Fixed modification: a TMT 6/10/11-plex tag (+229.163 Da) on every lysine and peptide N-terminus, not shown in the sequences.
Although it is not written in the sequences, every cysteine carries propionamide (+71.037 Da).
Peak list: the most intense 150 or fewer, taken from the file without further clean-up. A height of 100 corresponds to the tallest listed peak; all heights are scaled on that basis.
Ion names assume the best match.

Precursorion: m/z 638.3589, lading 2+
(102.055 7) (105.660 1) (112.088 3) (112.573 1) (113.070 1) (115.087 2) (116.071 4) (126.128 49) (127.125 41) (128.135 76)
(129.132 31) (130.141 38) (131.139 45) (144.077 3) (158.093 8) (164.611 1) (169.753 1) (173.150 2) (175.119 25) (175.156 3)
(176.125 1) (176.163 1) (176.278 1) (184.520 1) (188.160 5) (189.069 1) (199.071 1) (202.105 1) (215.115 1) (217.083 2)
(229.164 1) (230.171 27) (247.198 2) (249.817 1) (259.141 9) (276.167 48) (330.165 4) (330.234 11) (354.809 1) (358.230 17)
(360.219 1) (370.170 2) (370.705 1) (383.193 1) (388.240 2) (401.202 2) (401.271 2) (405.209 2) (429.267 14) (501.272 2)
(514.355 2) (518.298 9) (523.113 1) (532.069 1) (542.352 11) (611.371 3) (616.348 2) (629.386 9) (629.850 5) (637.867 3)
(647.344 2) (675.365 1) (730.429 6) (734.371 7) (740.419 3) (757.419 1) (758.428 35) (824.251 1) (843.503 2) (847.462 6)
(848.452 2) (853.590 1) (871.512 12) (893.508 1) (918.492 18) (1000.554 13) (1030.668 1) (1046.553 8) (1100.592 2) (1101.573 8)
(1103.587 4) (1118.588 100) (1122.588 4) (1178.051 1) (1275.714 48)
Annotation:
  175.119 y1 +R
  276.167 y2 +T
  405.209 y3 +E
  518.298 y4 +I
  647.344 y5 +E
  734.371 y6 +S
  847.462 y7 +L
  918.492 y8 +A
  358.230 b1 +Q
  429.267 b2 +A
  542.352 b3 +L
  629.386 b4 +S
  758.428 b5 +E
  871.512 b6 +I
  1000.554 b7 +E
  158.093 y1-NH3
  259.141 y2-NH3
  501.272 y4-NH3
  611.371 b4-H2O
  740.419 b5-H2O
  330.234 a1
  401.271 a2
  514.355 a3
  730.429 a5
  629.850 parent-NH3++
  1275.714 parent
  199.071 int(SE-H2O)
  217.083 int(SE)
  330.165 int(LSE)
  401.202 int(ALSE)
  102.055 E immonium
  112.088 R-NH3 immonium
  230.171 tag ion
  126.128 reporter ion
  127.125 reporter ion
  128.135 reporter ion
  129.132 reporter ion
  130.141 reporter ion
  131.139 reporter ion
  176.125 y1 iso1
Leading candidate: QALSEIETR (confidence 0.99)
Mods: only the fixed ones
Monoisotopic mass: 1274.7033 Da
Precursor error: -0.1 ppm
Bond coverage: 8 of 8
From protein: Syntaxin-1A (Stx1a, O35526)
Location: 190-198

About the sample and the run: This one is from Mus musculus. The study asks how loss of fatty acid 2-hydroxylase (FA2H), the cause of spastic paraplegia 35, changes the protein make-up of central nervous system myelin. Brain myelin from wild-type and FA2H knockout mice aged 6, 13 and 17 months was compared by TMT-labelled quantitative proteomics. Conditions of this sample: material: brain myelin; mixed conditions: wild type and FA2H knockout at 6, 13 and 17 months. Digestion: trypsin. Spectra from LTQ Orbitrap Velos. Processing: isotope clusters collapsed and converted to charge 1; other peaks left as measured.